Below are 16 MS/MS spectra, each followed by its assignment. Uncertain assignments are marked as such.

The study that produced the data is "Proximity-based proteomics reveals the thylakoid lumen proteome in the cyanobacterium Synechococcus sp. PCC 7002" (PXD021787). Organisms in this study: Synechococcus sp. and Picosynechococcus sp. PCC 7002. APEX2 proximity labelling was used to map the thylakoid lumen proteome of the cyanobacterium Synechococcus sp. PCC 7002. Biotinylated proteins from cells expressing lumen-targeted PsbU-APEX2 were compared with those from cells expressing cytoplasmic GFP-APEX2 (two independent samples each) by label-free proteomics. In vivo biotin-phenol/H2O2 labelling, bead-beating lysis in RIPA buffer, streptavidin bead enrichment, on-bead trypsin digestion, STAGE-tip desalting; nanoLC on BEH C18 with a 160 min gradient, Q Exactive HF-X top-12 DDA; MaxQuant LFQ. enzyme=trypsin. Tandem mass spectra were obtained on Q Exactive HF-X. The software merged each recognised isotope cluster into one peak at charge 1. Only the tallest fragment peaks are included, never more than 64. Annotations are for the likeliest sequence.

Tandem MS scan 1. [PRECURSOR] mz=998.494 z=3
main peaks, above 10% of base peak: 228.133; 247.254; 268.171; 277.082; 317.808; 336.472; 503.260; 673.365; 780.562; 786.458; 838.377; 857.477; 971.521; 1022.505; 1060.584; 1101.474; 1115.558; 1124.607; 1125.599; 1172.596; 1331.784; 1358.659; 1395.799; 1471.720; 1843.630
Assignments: 503.26 [y5], 673.37 [y7 +GI], 786.46 [y8 +L], 857.48 [y9 +A], 971.52 [y11 +GG], 1115.56 [y13 +GS], 1172.60 [y14 +G], 1358.66 [y16 +GE], 1471.72 [y17 +I], 277.08 [b2 +EM[Oxidation]], 838.38 [b7], 228.13 [internal GIG]
Candidate: EM[Oxidation]FSLDVPIIC[Carbamidomethyl]TVIGEGGSGGALGIGVGDR at M+1
Est. probability: 85%
Chemical formula: C128H210N34O44S2
Share of listed intensity explained: 48%
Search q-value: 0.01
Precursor neutral mass: 2992.460 Da (M+1 peak)

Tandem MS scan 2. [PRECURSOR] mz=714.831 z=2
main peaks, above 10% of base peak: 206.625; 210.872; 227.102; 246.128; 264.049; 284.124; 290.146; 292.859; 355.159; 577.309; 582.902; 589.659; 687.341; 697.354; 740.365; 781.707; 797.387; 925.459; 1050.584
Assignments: 577.31 [y4], 740.37 [y5 +Y], 797.39 [y6 +G], 925.46 [y7 +Q], 284.12 [internal GPE], 355.16 [internal PEQ]
Candidate: GYGPEQGYAW[Dioxidation]LR
Est. probability: 35%
Precursor neutral mass: 1427.647 Da

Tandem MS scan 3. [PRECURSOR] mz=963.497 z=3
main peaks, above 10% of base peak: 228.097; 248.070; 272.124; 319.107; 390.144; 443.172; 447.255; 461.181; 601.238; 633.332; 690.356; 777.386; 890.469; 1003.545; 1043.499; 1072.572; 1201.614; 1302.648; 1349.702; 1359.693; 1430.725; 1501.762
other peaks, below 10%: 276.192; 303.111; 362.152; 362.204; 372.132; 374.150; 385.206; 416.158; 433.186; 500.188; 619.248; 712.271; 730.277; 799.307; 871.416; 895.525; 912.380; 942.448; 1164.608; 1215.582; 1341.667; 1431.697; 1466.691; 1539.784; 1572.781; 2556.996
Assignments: 362.20 [y4], 871.42 [y9], 942.45 [y10 +A], 1043.50 [y11 +T], 1215.58 [y13 +TA], 1539.78 [y16 +PVQ], 272.12 [b3 +AAE], 385.21 [b4 +I], 895.53 [b8], 1349.70 [b13]
Candidate: AAEIIIQRPGNN[Deamidated]APVQTATATSSFSGGTK
Est. probability: 45%
Close rivals: AAEIIIQRPGN[Deamidated]NAPVQTATATSSFSGGTK (confidence 40%)
Precursor neutral mass: 2887.469 Da

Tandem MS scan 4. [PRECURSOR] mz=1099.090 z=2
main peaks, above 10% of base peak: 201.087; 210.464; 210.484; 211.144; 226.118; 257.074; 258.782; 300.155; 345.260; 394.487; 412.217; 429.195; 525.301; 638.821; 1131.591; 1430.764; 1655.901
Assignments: 1131.59 [y10], 1430.76 [y13 +SVL], 1655.90 [y15 +PQ], 201.09 [b2 +AE], 300.16 [b3 +V], 429.20 [b4 +E], 211.14 [internal IP], 226.12 [internal PQ], 412.22 [internal PQSV], 525.30 [internal PQSVL]
Candidate: AEVEIPQSVLPDQVFEAVVK
Est. probability: 90%
Chemical formula: C100H161N23O32
Share of listed intensity explained: 77%
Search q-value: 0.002
Precursor neutral mass: 2196.165 Da

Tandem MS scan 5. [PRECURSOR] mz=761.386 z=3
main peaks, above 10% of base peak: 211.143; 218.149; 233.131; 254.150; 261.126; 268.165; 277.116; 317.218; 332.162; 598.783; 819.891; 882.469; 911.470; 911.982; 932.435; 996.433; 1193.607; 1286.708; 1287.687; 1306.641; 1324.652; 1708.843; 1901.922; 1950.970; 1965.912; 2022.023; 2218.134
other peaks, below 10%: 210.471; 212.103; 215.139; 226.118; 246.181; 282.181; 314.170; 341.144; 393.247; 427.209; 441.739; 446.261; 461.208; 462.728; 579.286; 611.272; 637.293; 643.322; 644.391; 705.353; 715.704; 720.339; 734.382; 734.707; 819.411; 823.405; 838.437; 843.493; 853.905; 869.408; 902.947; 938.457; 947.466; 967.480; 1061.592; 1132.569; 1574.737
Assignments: 218.15 [y2 +AK], 317.22 [y3 +V], 446.26 [y4 +E], 644.39 [y6 +VV], 843.49 [y8 +AQ], 1061.59 [y10 +AF], 1286.71 [y12 +PQ], 720.34 [y13++ +D[Cation:Ca]], 819.41 [y15++ +VV], 1708.84 [y16 +A], 911.47 [y17++ +L], 1950.97 [y18 +E], 2022.02 [y19 +A], 261.13 [b2 +M[Oxidation]L], 332.16 [b3 +A], 461.21 [b4 +E], 996.43 [b9], 1965.91 [b18], 902.95 [y17-NH3++], 967.48 [y18-NH3++], 268.17 [b3-CH4SO], 932.44 [b9-CH4SO], 1574.74 [b15-CH4SO], 1901.92 [b18-CH4SO], 233.13 [a2], 226.12 [internal PQ], 314.17 [internal LAE], 643.32 [internal PQAFAQ]
Candidate: M[Oxidation]LAELAVVDPQAFAQVVEVAK and a calcium ion in place of two protons (+37.947 Da), position not fixed by the fragments
Est. probability: 90%
Precursor neutral mass: 2281.136 Da

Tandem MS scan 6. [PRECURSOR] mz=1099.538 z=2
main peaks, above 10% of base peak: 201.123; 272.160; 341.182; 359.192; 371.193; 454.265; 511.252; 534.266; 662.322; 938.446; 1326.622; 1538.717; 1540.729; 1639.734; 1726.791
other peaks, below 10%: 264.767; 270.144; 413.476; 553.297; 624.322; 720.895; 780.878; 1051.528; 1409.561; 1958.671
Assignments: 534.27 [y4], 662.32 [y5 +Q], 938.45 [y7 +M[Dioxidation]I], 1051.53 [y8 +I], 1326.62 [y11 +SST], 1538.72 [y13 +PD], 1639.73 [y14 +T], 1726.79 [y15 +S], 201.12 [b2 +SL], 272.16 [b3 +A], 359.19 [b4 +S], 341.18 [b4-H2O], 454.27 [b5-H2O]
Candidate: SLASISTPDSSTIM[Dioxidation]IQPFDR
Est. probability: 90%
Chemical formula: C93H152N24O35S
Share of listed intensity explained: 79%
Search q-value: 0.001
Precursor neutral mass: 2197.061 Da

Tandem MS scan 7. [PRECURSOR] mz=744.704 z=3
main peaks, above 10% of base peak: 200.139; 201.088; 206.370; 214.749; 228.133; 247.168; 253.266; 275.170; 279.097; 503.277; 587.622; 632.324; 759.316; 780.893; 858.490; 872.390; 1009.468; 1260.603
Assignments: 275.17 [y2 +QK], 503.28 [y4 +DI], 632.32 [y5 +E], 858.49 [y7 +LI], 759.32 [b8], 872.39 [b9 +L], 201.09 [internal AE]
Candidate: VAEESGADLVGSEELIEDIQK at M+1
Est. probability: 90%
Chemical formula: C94H155N23O39
Share of listed intensity explained: 44%
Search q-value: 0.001
Precursor neutral mass: 2231.090 Da (M+1 peak)

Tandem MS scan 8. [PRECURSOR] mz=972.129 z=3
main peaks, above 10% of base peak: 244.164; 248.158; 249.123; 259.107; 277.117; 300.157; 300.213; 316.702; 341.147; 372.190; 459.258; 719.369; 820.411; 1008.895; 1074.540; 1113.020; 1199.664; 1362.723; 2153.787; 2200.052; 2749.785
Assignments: 248.16 [y2 +TK], 459.26 [y4 +PN], 719.37 [y6 +PY], 820.41 [y7 +T], 1113.02 [y18++], 277.12 [b2 +EF], 259.11 [b2-H2O], 372.19 [b3-H2O], 249.12 [a2]
Candidate: EFIEGLGC[Carbamidomethyl]SELYQKEFYTPYPNTK at M+1
Est. probability: 90%
Chemical formula: C134H193N29O42S
Share of listed intensity explained: 64%
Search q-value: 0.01
Precursor neutral mass: 2913.365 Da (M+1 peak)

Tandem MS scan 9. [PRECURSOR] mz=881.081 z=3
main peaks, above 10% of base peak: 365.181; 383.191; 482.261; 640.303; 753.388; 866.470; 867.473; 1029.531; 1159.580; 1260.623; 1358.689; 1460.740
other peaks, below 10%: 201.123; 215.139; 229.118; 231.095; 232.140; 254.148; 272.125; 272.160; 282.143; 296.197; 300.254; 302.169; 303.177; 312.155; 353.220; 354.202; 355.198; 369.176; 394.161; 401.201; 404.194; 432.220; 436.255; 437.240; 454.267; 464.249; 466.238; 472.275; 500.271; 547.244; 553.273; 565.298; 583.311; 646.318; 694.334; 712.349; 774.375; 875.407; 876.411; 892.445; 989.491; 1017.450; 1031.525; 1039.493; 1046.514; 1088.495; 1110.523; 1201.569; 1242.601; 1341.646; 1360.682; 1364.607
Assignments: 232.14 [y2 +GR], 432.22 [y4 +AE], 547.24 [y5 +D], 646.32 [y6 +V], 774.38 [y7 +Q], 1017.45 [y9 +NE], 1088.50 [y10 +A], 1201.57 [y11 +L], 272.13 [b3 +EAA], 875.41 [prec-NH3+++]
Candidate: EAAVN[Deamidated]WDPIDQTVLANEQVDAEGR
Est. probability: 65%
Close rivals: EAAVNWDPIDQ[Deamidated]TVLANEQVDAEGR (confidence 15%)
Precursor neutral mass: 2640.221 Da

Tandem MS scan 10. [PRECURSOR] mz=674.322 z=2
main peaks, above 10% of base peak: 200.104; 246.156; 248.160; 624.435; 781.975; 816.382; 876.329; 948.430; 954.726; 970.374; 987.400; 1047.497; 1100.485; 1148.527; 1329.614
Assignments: 248.16 [y2 +TK], 948.43 [y8], 1047.50 [y9 +V], 200.10 [b2 +QA], 987.40 [b9], 1100.49 [b10 +I], 970.37 [b9-NH3]
Candidate: QATVSDFSEITK + a sodium ion in place of a proton (+21.982 Da) (site open)
Est. probability: 40%
Precursor neutral mass: 1346.629 Da

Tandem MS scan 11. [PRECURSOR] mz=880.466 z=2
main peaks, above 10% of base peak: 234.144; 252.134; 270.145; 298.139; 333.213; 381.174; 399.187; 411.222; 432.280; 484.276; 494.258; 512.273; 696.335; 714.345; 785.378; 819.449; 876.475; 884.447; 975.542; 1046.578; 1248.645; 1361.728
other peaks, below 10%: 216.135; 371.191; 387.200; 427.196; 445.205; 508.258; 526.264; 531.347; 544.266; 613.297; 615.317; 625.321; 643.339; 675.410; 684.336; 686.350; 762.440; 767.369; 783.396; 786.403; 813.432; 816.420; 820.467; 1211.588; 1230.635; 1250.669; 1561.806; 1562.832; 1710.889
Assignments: 234.14 [y2 +SK], 333.21 [y3 +V], 432.28 [y4 +V], 531.35 [y5 +V], 675.41 [y7 +GS], 762.44 [y8 +S], 819.45 [y9 +G], 876.48 [y10 +G], 975.54 [y11 +V], 1046.58 [y12 +A], 1248.65 [y13 +W[Oxidation]], 1361.73 [y14 +L], 1561.81 [y16 +AE], 270.15 [b3 +TPA], 399.19 [b4 +E], 512.27 [b5 +L], 714.35 [b6 +W[Oxidation]], 785.38 [b7 +A], 884.45 [b8 +V], 216.14 [y2-H2O], 1230.64 [y13-H2O], 252.13 [b3-H2O], 381.17 [b4-H2O], 494.26 [b5-H2O], 696.34 [b6-H2O], 767.37 [b7-H2O], 371.19 [a4], 484.28 [a5], 686.35 [a6], 298.14 [internal PAE], 387.20 [internal LW[Oxidation]A], 411.22 [internal PAEL], 427.20 [internal ELW[Oxidation]-H2O], 445.21 [internal ELW[Oxidation]], 613.30 [internal PAELW[Oxidation]], 684.34 [internal PAELW[Oxidation]A]
Candidate: TPAELW[Oxidation]AVGGSGSVVVSK
Est. probability: 90%
Chemical formula: C78H126N20O26
Share of listed intensity explained: 88%
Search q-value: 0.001
Precursor neutral mass: 1758.917 Da

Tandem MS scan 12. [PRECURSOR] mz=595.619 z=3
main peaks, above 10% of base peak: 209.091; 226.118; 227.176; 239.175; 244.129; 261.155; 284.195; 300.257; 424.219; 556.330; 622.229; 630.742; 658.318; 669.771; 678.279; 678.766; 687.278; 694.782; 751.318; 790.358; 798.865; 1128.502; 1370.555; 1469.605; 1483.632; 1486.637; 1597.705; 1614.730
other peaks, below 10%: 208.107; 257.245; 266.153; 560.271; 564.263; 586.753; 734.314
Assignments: 261.16 [y2 +NK], 424.22 [y3 +Y], 658.32 [y5 +SF], 586.75 [y9++], 694.78 [y11++ +SE], 751.32 [y12++ +L], 1614.73 [y13 +L], 284.20 [b3 +GLL], 244.13 [y2-NH3], 1370.56 [y11-H2O], 1483.63 [y12-H2O], 1597.71 [y13-NH3], 798.87 [y13-H2O++], 227.18 [internal LL]
Candidate: GLLLSETFIDSFYNK with a calcium ion in place of two protons (+37.947 Da); the site is not settled
Est. probability: 90%
Precursor neutral mass: 1783.835 Da

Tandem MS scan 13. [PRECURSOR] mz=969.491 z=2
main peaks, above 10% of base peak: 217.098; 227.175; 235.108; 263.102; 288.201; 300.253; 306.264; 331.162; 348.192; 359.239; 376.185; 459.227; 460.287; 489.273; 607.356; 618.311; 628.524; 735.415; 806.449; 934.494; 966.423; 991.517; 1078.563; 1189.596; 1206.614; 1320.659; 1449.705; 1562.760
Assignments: 288.20 [y2 +IR], 359.24 [y3 +A], 460.29 [y4 +T], 607.36 [y5 +F], 735.42 [y6 +Q], 806.45 [y7 +A], 991.52 [y9 +GQ], 1078.56 [y10 +S], 1206.61 [y11 +Q], 1320.66 [y12 +N], 1449.71 [y13 +E], 263.10 [b2 +N[Deamidated]F], 376.19 [b3 +I], 489.27 [b4 +L], 618.31 [b5 +E], 1189.60 [y11-NH3], 235.11 [a2], 348.19 [a3], 227.18 [internal IL]
Candidate: N[Deamidated]FILENQSGQAQFTAIR
Est. probability: 98%
Chemical formula: C85H132N24O28
Share of listed intensity explained: 87%
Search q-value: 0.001
Precursor neutral mass: 1936.967 Da

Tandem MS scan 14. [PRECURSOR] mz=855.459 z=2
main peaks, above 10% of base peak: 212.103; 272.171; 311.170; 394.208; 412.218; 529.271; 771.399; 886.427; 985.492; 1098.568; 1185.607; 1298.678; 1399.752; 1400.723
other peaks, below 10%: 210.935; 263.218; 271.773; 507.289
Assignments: 272.17 [y2 +PR], 529.27 [y5 +GAE], 771.40 [y7 +LE], 886.43 [y8 +D], 985.49 [y9 +V], 1098.57 [y10 +L], 1185.61 [y11 +S], 1298.68 [y12 +L], 1399.75 [y13 +T], 212.10 [b2 +PN], 311.17 [b3 +V], 412.22 [b4 +T], 394.21 [b4-H2O], 507.29 [b5-H2O]
Candidate: PNVTLSLVDLEGAEPR
Est. probability: 99%
Chemical formula: C74H124N20O26
Share of listed intensity explained: 92%
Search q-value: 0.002
Precursor neutral mass: 1708.903 Da

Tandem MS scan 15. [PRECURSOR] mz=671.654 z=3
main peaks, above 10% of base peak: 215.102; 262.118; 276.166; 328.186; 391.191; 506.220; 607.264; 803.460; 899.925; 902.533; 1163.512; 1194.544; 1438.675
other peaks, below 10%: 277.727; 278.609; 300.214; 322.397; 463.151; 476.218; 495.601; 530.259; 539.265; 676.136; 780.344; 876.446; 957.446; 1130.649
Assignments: 276.17 [y2 +TR], 391.19 [y3 +D], 506.22 [y4 +D], 607.26 [y5 +T], 876.45 [y8 +GVI], 1438.68 [y13], 899.93 [y16++ +FNV], 957.45 [y17++ +D], 215.10 [b2 +VD], 476.22 [b4 +FN], 1194.54 [b11], 262.12 [internal FN]
Candidate: VDFNVPLNESGVITDDTR, carrying a sodium ion in place of a proton (+21.982 Da) at an undetermined site
Est. probability: 90%
Precursor neutral mass: 2011.940 Da

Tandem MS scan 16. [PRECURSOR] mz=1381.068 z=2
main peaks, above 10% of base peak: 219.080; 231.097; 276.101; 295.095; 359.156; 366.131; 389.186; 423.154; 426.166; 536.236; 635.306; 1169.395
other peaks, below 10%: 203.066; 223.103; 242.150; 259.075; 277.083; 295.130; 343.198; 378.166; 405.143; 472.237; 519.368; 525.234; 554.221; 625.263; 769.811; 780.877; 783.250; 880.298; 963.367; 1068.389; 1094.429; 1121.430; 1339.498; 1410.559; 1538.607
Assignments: 295.10 [y2 +M[Oxidation]E], 366.13 [y3 +A], 423.15 [y4 +G], 536.24 [y5 +I], 635.31 [y6 +V], 242.15 [b3 +AVA], 343.20 [b4 +T], 1068.39 [b11], 1339.50 [b14 +AAE], 1410.56 [b15 +A], 1538.61 [b17 +GA], 231.10 [y2-CH4SO], 277.08 [y2-H2O], 359.16 [y4-CH4SO], 405.14 [y4-H2O], 472.24 [y5-CH4SO], 1121.43 [b12-H2O], 219.08 [internal AM[Oxidation]], 276.10 [internal GAM[Oxidation]], 378.17 [internal DYV], 389.19 [internal IGAM[Oxidation]], 426.17 [internal YFD], 525.23 [internal FDYV]
Candidate: AVATGMM[Dioxidation]SGDDAAEAGAYFDYVIGAM[Oxidation]E
Est. probability: 20%
Close rivals: AVATGM[Dioxidation]MSGDDAAEAGAYFDYVIGAM[Oxidation]E (confidence 20%)
Positional isomers that this scan does not fully resolve.
Precursor neutral mass: 2760.121 Da